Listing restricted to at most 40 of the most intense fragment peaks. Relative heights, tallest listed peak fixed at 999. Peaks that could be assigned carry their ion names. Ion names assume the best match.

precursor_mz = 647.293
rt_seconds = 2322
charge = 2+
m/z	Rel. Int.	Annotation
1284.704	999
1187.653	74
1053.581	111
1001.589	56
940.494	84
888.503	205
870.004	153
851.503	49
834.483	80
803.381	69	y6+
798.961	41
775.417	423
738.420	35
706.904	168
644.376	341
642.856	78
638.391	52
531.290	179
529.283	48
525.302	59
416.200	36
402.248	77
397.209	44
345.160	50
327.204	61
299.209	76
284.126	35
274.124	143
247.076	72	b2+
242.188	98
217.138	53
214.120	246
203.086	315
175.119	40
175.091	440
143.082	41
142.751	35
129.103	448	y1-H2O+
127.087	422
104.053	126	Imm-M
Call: MDMLYFMQSK (confidence 60%)
Looks chimeric with: AMAAALKPGEILMLENLR, 3+, precursor 647.70. Ions: y1+ 175.119, b2+ 203.086, b3+ 274.124, b4+ 345.160, y3+ 402.248, b6+ 529.283, y4+ 531.290, y5+ 644.376, y6+ 775.417, y7+ 888.503, b10+ 940.494, b11+ 1053.581, y10+ 1187.653, y11+ 1284.704

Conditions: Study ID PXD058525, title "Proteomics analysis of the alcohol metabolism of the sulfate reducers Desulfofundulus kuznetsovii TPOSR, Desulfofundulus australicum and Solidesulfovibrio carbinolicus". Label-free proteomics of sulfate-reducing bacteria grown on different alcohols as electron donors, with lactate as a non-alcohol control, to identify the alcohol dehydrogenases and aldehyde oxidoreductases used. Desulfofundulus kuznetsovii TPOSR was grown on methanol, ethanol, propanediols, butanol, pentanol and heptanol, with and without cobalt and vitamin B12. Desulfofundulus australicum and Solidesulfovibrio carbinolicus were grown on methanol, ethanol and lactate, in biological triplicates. Sample conditions: material: cells; genotype: wild type; treatment: electron donor: methanol; dose: 20 mM; medium: sulfate basal medium with cobalt and vitamin B12; time: mid-exponential phase. Digested with trypsin. Mass spectrometer: Orbitrap Exploris 480. Fragmentation method: HCD.